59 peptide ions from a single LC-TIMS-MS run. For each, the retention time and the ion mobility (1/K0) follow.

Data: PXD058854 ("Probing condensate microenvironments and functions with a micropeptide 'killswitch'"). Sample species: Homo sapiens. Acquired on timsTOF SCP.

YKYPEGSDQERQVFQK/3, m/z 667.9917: 20.2 min, 1/K0 0.881
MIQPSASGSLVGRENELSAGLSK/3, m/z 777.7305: 35.8 min, 1/K0 0.939
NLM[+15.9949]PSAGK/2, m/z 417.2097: 11.7 min, 1/K0 0.745
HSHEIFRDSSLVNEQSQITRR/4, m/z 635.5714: 24.4 min, 1/K0 0.864
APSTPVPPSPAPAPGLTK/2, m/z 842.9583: 30.7 min, 1/K0 1.059
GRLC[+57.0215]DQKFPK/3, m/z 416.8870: 14.6 min, 1/K0 0.751
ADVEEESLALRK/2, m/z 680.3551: 22.7 min, 1/K0 0.995
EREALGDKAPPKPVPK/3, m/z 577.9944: 13.8 min, 1/K0 0.870
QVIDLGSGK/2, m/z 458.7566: 28.0 min, 1/K0 0.781
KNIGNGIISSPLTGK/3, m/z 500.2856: 30.7 min, 1/K0 0.764
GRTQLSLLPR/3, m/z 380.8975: 28.9 min, 1/K0 0.742
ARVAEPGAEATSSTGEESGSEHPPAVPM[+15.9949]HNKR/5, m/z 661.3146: 15.4 min, 1/K0 0.904
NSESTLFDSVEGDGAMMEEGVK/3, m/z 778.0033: 45.0 min, 1/K0 0.995
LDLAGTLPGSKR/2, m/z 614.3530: 29.5 min, 1/K0 0.983
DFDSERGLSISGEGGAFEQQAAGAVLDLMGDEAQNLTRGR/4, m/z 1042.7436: 62.2 min, 1/K0 1.254
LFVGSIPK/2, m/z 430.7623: 32.7 min, 1/K0 0.768
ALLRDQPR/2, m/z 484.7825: 14.1 min, 1/K0 0.854
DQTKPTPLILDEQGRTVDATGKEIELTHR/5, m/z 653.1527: 34.4 min, 1/K0 0.911
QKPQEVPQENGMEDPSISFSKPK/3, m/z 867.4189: 28.3 min, 1/K0 1.038
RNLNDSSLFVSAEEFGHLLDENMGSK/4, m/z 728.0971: 56.7 min, 1/K0 0.958
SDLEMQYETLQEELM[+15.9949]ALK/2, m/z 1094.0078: 56.0 min, 1/K0 1.215
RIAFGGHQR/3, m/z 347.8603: 12.0 min, 1/K0 0.694
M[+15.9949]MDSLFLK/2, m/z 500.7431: 37.0 min, 1/K0 0.836
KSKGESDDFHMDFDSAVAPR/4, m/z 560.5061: 30.5 min, 1/K0 0.814
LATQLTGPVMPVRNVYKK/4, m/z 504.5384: 32.3 min, 1/K0 0.752
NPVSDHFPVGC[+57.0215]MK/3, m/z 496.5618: 29.5 min, 1/K0 0.780
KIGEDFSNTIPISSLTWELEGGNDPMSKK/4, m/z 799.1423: 51.8 min, 1/K0 0.990
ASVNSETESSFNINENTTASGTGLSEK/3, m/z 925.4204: 31.4 min, 1/K0 0.996
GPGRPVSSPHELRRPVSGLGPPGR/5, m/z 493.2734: 20.1 min, 1/K0 0.824
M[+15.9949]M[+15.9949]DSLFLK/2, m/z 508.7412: 30.9 min, 1/K0 0.847
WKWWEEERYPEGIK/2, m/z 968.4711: 37.0 min, 1/K0 1.158
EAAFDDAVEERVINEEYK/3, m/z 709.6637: 36.7 min, 1/K0 0.941
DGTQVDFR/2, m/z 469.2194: 18.8 min, 1/K0 0.781
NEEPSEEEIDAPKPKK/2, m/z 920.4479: 15.1 min, 1/K0 1.087
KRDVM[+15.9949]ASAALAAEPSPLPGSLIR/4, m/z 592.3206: 38.2 min, 1/K0 0.895
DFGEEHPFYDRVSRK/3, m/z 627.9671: 23.4 min, 1/K0 0.845
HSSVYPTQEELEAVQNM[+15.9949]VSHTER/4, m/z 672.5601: 44.0 min, 1/K0 0.929
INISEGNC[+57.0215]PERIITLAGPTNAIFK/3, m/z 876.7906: 49.0 min, 1/K0 0.970
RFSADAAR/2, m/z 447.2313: 11.5 min, 1/K0 0.803
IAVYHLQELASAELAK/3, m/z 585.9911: 41.6 min, 1/K0 0.865
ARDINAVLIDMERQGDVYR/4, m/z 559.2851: 40.9 min, 1/K0 0.786
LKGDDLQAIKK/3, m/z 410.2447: 15.7 min, 1/K0 0.718
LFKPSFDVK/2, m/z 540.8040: 31.0 min, 1/K0 0.869
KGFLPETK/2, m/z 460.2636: 20.0 min, 1/K0 0.809
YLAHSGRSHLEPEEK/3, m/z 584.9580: 12.0 min, 1/K0 0.856
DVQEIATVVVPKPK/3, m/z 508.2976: 36.6 min, 1/K0 0.824
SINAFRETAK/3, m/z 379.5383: 16.7 min, 1/K0 0.728
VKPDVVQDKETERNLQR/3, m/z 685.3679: 14.9 min, 1/K0 0.903
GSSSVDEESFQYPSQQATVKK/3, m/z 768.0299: 24.4 min, 1/K0 0.942
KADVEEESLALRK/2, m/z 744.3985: 19.0 min, 1/K0 1.031
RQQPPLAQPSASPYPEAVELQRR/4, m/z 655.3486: 30.6 min, 1/K0 0.943
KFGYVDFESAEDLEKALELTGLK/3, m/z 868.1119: 58.8 min, 1/K0 1.078
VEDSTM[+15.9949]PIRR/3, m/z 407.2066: 12.0 min, 1/K0 0.718
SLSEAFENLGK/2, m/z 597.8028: 36.9 min, 1/K0 0.891
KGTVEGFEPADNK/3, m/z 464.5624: 16.9 min, 1/K0 0.704
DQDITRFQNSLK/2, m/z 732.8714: 27.7 min, 1/K0 1.028
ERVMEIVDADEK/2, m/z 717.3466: 25.6 min, 1/K0 0.972
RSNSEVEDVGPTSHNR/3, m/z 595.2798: 12.1 min, 1/K0 0.861
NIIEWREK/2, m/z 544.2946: 25.2 min, 1/K0 0.872